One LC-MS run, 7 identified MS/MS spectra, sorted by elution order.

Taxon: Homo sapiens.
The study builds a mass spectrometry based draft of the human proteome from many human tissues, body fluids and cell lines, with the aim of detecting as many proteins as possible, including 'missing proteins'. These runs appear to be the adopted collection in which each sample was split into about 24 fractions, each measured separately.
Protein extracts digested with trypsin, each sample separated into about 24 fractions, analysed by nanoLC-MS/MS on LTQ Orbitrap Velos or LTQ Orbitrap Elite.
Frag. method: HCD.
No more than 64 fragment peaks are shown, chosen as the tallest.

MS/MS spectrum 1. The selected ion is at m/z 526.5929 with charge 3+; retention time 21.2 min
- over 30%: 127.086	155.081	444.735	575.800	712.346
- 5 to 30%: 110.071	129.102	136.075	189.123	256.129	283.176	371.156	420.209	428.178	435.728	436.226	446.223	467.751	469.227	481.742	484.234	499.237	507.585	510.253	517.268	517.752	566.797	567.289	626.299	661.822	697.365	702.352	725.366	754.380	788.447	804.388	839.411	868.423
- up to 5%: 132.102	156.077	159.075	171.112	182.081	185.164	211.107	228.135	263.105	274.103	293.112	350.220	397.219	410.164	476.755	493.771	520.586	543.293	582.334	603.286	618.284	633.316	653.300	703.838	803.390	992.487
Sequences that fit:
#1 GPTGDPGKNGDKGHAGL 99%
Taxon: Homo sapiens
Precursor neutral mass: 1576.757 Da
Labelled peaks:
110.071 → imm. H
127.086 → a2
132.102 → y1
155.081 → b2
159.075 → int. TG
171.112 → y2-H2O
189.123 → y2
228.135 → a3
256.129 → b3
274.103 → int. TGD
283.176 → int. PGK
371.156 → int. PTGD
397.219 → y4
410.164 → b5-H2O
428.178 → b5
507.585 → y16³⁺
520.586 → precursor-H2O³⁺
566.797 → y12-H2O²⁺
567.289 → y12-NH3²⁺
575.800 → y12²⁺
582.334 → y6
633.316 → y13²⁺
661.822 → y14²⁺
697.365 → y7
703.838 → y15-NH3²⁺
712.346 → y15²⁺
754.380 → y8
868.423 → y9

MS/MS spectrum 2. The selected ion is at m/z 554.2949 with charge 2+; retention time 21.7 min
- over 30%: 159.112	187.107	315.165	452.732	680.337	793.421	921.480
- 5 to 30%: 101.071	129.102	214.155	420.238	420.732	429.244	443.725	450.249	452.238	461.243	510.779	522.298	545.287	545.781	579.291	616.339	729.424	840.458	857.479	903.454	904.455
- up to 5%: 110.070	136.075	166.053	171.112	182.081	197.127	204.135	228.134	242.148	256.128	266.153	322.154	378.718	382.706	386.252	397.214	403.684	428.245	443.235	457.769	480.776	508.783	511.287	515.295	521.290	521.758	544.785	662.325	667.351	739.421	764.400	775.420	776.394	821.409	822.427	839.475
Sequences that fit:
#1 SVQLTEKRM(ox) 99%
Taxon: Homo sapiens
Precursor neutral mass: 1106.575 Da
Labelled peaks:
101.071 → imm. Q
159.112 → a2
166.053 → y1
187.107 → b2
214.155 → int. QL-CO
228.134 → int. VQ
242.148 → int. QL
315.165 → b3
322.154 → y2
386.252 → y3-CH4SO
397.214 → y6²⁺
428.245 → b4
429.244 → y7-CH4SO²⁺
450.249 → y3
452.238 → y7-H2O²⁺
452.732 → y7-NH3²⁺
461.243 → y7²⁺
510.779 → y8²⁺
511.287 → b5-H2O
515.295 → y4-CH4SO
522.298 → precursor-CH4SO²⁺
545.287 → precursor-H2O²⁺
545.781 → precursor-NH3²⁺
579.291 → y4
616.339 → y5-CH4SO
662.325 → y5-H2O
680.337 → y5
729.424 → y6-CH4SO
776.394 → y6-NH3
793.421 → y6
857.479 → y7-CH4SO
904.455 → y7-NH3
921.480 → y7

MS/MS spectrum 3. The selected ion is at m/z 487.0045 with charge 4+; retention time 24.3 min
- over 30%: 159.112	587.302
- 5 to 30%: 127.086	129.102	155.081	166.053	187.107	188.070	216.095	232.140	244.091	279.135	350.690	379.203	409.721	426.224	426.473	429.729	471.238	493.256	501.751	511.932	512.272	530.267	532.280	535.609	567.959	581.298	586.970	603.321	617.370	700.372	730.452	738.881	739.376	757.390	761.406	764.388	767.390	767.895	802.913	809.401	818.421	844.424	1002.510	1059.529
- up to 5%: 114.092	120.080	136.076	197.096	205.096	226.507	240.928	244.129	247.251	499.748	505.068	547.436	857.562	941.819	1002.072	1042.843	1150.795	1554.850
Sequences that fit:
#1 SVGPAGPRGPAGPSGPAGKDGR 99%
Taxon: Homo sapiens
Precursor neutral mass: 1943.989 Da
Labelled peaks:
127.086 → int. GP-CO
155.081 → int. GP
159.112 → a2
187.107 → b2
232.140 → y2
244.129 → b3
350.690 → y7²⁺
379.203 → y8²⁺
426.224 → y19⁴⁺
426.473 → y19⁴⁺+i
429.729 → b10-H2O²⁺
471.238 → y10²⁺
499.748 → y11²⁺
511.932 → y17³⁺
532.280 → y5
535.609 → y18³⁺
567.959 → y19³⁺
586.970 → y20³⁺
587.302 → y20³⁺+i
603.321 → y6
700.372 → y7
738.881 → y16²⁺
739.376 → y8-H2O
757.390 → y8
761.406 → b9-H2O
767.390 → y17²⁺
767.895 → y17²⁺+i
802.913 → y18²⁺
844.424 → y9

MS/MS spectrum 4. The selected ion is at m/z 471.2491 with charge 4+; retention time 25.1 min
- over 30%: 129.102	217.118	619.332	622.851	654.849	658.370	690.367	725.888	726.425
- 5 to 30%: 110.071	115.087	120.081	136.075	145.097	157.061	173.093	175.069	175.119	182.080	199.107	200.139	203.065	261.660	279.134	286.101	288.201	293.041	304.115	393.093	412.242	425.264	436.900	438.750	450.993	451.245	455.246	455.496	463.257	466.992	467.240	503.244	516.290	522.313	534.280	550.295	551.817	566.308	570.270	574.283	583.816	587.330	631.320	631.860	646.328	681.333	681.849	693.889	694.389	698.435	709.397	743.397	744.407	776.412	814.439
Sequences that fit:
#1 KSDTAAAAVRQM(ox)NPHIR 99%
Taxon: Homo sapiens
Precursor neutral mass: 1880.967 Da
Labelled peaks:
110.071 → imm. H
175.119 → y1
199.107 → b2-NH3
261.660 → y4²⁺
279.134 → b6-NH3²⁺
286.101 → int. SDT-H2O
288.201 → y2
304.115 → int. SDT
425.264 → y3
436.900 → y11³⁺
455.246 → precursor-CH4SO⁴⁺
455.496 → precursor-CH4SO⁴⁺+i
466.992 → precursor-NH3⁴⁺
467.240 → precursor-NH3⁴⁺+i
503.244 → b5
522.313 → y4
534.280 → y8²⁺
550.295 → b11²⁺
551.817 → y9-CH4SO²⁺
574.283 → b6
583.816 → y9²⁺
587.330 → y10-CH4SO²⁺
619.332 → y10²⁺
622.851 → y11-CH4SO²⁺
646.328 → y11-NH3²⁺
654.849 → y11²⁺
658.370 → y12-CH4SO²⁺
681.849 → y12-NH3²⁺
690.367 → y12²⁺
693.889 → y13-CH4SO²⁺
694.389 → y13-CH4SO²⁺+i
725.888 → y13²⁺
744.407 → y14-CH4SO²⁺
776.412 → y14²⁺

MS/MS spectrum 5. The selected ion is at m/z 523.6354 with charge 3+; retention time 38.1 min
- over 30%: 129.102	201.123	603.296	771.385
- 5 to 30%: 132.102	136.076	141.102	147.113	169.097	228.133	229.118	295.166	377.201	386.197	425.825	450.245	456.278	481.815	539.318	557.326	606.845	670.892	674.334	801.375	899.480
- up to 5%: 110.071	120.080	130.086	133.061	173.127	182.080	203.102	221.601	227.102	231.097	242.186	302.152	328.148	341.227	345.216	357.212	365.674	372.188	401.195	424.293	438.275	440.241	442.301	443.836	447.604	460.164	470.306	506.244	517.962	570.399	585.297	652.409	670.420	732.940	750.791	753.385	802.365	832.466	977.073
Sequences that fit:
#1 DLKVTIKPAPETEK 99%
Taxon: Homo sapiens
Precursor neutral mass: 1567.884 Da
Labelled peaks:
129.102 → y1-H2O
130.086 → y1-NH3
141.102 → int. PA-CO
147.113 → y1
169.097 → int. PA
201.123 → a2
203.102 → int. ET-CO
227.102 → int. PE
229.118 → b2
231.097 → int. ET
242.186 → int. LK
302.152 → y5²⁺
328.148 → int. PET
357.212 → b3
377.201 → y3
386.197 → y7²⁺
438.275 → b4-H2O
442.301 → int. LKVT
450.245 → y8²⁺
456.278 → b4
506.244 → y4
517.962 → precursor-NH3³⁺
539.318 → b5-H2O
557.326 → b5
603.296 → y5
606.845 → y11²⁺
670.892 → y12²⁺
674.334 → y6
771.385 → y7
899.480 → y8

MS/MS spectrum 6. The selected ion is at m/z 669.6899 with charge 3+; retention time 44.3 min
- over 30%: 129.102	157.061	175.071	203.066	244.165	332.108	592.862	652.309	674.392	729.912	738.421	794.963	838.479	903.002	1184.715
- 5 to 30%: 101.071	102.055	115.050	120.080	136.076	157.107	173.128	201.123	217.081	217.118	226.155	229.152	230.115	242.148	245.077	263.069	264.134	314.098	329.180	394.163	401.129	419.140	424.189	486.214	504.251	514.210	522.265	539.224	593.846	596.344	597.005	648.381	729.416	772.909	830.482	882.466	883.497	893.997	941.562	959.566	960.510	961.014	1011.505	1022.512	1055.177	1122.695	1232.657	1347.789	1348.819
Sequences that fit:
#1 SDESLQYPKTVRVPYPK 99%
Taxon: Homo sapiens
Precursor neutral mass: 2006.048 Da
Labelled peaks:
101.071 → imm. Q
102.055 → imm. E
129.102 → y1-H2O
136.076 → imm. Y
173.128 → int. SL-CO
175.071 → a2
201.123 → int. SL
203.066 → b2
217.081 → int. ES
226.155 → y2-H2O
242.148 → int. LQ
244.165 → y2
245.077 → int. DE
314.098 → b3-H2O
329.180 → int. SLQ
332.108 → b3
401.129 → b4-H2O
419.140 → b4
514.210 → b5-H2O
592.862 → y10²⁺
674.392 → y11²⁺
729.416 → y12-H2O²⁺
729.912 → y12-NH3²⁺
738.421 → y12²⁺
794.963 → y13²⁺
838.479 → y14²⁺
893.997 → y15-H2O²⁺
903.002 → y15²⁺
941.562 → y8-H2O
959.566 → y8
960.510 → y16²⁺
961.014 → y16²⁺+i
1184.715 → y10
1347.789 → y11

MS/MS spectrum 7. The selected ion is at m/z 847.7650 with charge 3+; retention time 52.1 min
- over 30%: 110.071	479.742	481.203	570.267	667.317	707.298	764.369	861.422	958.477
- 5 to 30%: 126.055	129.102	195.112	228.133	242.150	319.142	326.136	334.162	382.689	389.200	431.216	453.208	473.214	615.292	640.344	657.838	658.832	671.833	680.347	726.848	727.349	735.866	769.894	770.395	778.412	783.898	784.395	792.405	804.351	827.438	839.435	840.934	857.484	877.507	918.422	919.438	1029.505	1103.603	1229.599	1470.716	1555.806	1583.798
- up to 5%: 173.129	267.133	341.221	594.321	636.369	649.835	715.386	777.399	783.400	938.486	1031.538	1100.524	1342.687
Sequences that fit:
#1 (ac)-ATEHPEPPKAELQLPPPPPPGHY 99%
Taxon: Homo sapiens
Precursor neutral mass: 2540.273 Da
Labelled peaks:
110.071 → imm. H
195.112 → int. PP
242.150 → int. LQ
319.142 → y2
326.136 → b3-H2O
334.162 → y6²⁺
382.689 → y7²⁺
431.216 → y8²⁺
453.208 → a4
473.214 → y4
479.742 → y9²⁺
481.203 → b4
570.267 → y5
615.292 → b11²⁺
636.369 → int. PPKAEL
667.317 → y6
671.833 → b12²⁺
707.298 → b6
727.349 → b13-NH3²⁺
735.866 → b13²⁺
764.369 → y7
783.400 → b14-H2O²⁺
783.898 → b14-NH3²⁺
784.395 → b14-NH3²⁺+i
792.405 → b14²⁺
804.351 → b7
840.934 → b15²⁺
861.422 → y8
958.477 → y9
1029.505 → b9
1100.524 → b10
1470.716 → b13
1555.806 → a14
1583.798 → b14